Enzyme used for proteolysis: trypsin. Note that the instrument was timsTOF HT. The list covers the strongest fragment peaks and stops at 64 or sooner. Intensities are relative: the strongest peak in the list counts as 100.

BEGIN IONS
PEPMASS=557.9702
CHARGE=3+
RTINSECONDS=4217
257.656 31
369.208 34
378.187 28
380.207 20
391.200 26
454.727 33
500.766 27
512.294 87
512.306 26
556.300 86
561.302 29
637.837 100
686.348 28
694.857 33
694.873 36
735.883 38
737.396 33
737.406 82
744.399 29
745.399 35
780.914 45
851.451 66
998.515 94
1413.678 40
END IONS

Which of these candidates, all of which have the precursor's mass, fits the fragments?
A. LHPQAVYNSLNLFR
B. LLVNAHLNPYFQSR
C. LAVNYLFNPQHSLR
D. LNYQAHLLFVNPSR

Candidate C, LAVNYLFNPQHSLR.

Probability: 99%
Annotated peaks:
369.21	y6^2
391.20	int. NYL
512.29	y4
556.30	y9^2
561.30	b5
637.84	y10^2
686.35	y11-NH3^2
694.86	y11^2
735.88	y12-NH3^2
737.41	y6
744.40	y12^2
851.45	y7
998.52	y8